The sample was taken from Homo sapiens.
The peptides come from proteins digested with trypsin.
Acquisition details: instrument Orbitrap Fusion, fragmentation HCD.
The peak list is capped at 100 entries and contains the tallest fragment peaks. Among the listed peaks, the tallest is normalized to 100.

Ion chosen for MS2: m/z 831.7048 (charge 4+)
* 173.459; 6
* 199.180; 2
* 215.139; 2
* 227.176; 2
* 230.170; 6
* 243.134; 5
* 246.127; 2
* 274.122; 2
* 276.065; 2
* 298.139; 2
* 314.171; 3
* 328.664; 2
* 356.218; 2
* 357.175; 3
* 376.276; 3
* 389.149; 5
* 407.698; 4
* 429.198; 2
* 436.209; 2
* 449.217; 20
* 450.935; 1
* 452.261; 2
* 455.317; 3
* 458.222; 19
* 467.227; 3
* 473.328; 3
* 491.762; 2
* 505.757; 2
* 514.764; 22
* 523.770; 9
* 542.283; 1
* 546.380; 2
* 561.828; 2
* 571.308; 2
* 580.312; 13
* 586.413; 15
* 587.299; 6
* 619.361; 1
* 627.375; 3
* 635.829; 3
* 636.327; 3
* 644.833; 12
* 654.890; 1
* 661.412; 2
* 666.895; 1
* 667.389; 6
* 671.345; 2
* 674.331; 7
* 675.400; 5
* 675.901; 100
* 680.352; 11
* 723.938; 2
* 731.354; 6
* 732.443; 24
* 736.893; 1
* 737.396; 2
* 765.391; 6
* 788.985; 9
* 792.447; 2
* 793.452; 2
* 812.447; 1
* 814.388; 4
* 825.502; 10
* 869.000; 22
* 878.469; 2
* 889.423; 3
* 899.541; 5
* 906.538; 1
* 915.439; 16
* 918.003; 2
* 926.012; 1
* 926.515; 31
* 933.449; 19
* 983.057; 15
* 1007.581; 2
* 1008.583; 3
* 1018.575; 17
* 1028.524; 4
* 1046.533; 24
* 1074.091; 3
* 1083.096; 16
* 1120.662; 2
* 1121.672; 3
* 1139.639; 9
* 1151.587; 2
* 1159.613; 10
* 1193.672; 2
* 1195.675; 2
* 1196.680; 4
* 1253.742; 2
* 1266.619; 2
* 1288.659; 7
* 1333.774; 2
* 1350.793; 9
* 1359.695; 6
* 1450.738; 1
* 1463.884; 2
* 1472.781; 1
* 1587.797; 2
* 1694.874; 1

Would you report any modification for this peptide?
Yes (a TMT 6/10/11-plex tag on the N-terminus, carbamidomethylation on C15 and a TMT 6/10/11-plex tag on K25).

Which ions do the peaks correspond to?
586.41 is y3, 899.54 is y6, 1253.74 is y9, 627.38 is y9++, 1350.79 is y10, 675.90 is y10++, 450.94 is y10+++, 1463.88 is y11, 732.44 is y11++, 788.99 is y12++, 869.00 is y13++, 926.52 is y14++, 983.06 is y15++, 1018.58 is y16++, 1083.10 is y17++, 1139.64 is y18++, 587.30 is b4, 674.33 is b5, 731.35 is b6, 933.45 is b8, 1046.53 is b9, 1159.61 is b10, 1288.66 is b11, 1359.70 is b12, 1472.78 is b13, 1587.80 is b14, 1333.77 is y10-NH3, 666.90 is y10-H2O++, 667.39 is y10-NH3++, 918.00 is y14-NH3++, 1074.09 is y17-H2O++, 814.39 is b7-H2O, 915.44 is b8-H2O, 1028.52 is b9-H2O, 199.18 is internal LL-CO, 215.14 is internal TL, 227.18 is internal LL, 243.13 is internal LE, 246.13 is internal C[Carbamidomethyl]I-CO, 274.12 is internal C[Carbamidomethyl]I, 276.07 is internal DC[Carbamidomethyl], 314.17 is internal LEA, 356.22 is internal LLE, 389.15 is internal LDC[Carbamidomethyl], 429.20 is internal EALD, 452.26 is internal PPTR, 455.32 is internal K[TMT6plex]P, 230.17 is cleaved tag

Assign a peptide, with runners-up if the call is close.
[TMT6plex]-DGNASGTTLLEALDC[Carbamidomethyl]ILPPTRPTDK[TMT6plex]PL
Estimated confidence: 0.99

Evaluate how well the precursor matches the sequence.
The theoretical m/z is 831.7035, which gives an error of +1.6 ppm.